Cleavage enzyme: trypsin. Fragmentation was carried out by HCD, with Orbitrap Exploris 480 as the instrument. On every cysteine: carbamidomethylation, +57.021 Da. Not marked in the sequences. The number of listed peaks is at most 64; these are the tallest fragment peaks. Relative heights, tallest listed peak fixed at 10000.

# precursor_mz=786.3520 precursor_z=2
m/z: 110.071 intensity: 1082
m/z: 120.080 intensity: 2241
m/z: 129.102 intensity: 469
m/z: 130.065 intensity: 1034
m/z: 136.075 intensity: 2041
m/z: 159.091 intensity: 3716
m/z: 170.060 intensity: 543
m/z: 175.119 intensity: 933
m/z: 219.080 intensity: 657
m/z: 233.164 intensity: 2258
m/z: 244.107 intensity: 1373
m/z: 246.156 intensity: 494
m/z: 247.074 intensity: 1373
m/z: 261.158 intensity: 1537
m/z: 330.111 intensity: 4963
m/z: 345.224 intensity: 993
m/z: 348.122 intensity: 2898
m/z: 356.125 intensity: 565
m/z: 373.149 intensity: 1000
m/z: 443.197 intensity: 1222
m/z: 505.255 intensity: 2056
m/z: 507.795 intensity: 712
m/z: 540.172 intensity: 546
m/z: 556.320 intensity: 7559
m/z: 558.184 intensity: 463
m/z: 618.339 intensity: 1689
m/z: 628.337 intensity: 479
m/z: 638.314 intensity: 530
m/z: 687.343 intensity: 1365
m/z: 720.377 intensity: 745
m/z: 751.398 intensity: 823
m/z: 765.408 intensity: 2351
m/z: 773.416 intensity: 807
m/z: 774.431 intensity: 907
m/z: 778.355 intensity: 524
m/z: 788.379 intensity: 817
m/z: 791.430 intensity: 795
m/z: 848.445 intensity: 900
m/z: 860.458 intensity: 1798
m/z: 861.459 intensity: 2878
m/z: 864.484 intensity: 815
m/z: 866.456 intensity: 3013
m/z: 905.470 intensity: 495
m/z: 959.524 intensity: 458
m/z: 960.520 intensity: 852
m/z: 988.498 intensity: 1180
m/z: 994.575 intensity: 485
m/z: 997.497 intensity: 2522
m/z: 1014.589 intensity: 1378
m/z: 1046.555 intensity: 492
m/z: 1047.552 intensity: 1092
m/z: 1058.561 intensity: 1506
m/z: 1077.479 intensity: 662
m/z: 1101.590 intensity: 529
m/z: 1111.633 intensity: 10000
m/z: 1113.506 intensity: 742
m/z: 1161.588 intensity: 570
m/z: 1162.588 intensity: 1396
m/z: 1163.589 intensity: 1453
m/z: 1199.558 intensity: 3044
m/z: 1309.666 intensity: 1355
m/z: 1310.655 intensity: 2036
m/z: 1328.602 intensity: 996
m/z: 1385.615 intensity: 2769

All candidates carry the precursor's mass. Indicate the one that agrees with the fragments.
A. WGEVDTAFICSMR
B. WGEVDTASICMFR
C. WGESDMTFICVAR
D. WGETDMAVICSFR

C

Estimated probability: 99%
Peak assignments: immonium F at 120.08; immonium W at 159.09; y1 at 175.12; b2 at 244.11; y2 at 246.16; int(DMT-H2O) at 330.11; y3 at 345.22; int(DMT) at 348.12; b3 at 373.15; y4 at 505.26; y5 at 618.34; y6 at 765.41; y7-H2O at 848.45; y7 at 866.46; y8 at 997.50; y10 at 1199.56; y11 at 1328.60; y12 at 1385.62
Probably co-isolated: FLFDSVSSQNVGLR [z=2] - b2 at 261.16; y8 at 860.46; y9 at 959.52; y10 at 1046.56; y11 at 1161.59